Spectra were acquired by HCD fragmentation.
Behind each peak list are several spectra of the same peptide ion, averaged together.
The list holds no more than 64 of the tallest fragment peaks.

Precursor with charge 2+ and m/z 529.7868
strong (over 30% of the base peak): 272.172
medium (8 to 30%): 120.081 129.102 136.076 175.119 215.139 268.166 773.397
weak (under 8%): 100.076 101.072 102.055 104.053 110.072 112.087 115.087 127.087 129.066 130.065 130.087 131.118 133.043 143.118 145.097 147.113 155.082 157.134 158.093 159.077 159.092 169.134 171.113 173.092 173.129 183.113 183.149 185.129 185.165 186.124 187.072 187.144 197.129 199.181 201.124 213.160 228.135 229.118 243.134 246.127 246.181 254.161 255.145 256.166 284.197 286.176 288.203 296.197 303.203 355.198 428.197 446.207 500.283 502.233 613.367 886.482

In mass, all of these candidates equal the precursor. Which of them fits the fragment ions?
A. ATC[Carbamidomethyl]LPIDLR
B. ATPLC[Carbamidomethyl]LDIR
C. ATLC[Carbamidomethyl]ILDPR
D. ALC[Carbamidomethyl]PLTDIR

C: ATLC[Carbamidomethyl]ILDPR.

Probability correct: 99%
Peak identities: y1+ = 175.119 | y2+ = 272.172 | y4+ = 500.283 | y5+ = 613.367 | y6+ = 773.397 | y7+ = 886.482 | b2+ = 173.092 | b3+ = 286.176 | b4+ = 446.207 | y1-NH3+ = 158.093 | y2-H2O+ = 254.161 | y2-NH3+ = 255.145 | b2-H2O+ = 155.082 | b3-H2O+ = 268.166 | b4-H2O+ = 428.197 | a2+ = 145.097 | internal TL-CO = 187.144 | internal TL-H2O = 197.129 | internal LD-CO = 201.124 | internal TL = 215.139 | internal LD = 229.118 | internal C[Carbamidomethyl]ILD = 502.233 | immonium R-NH3 = 112.087 | immonium C(cam) = 133.043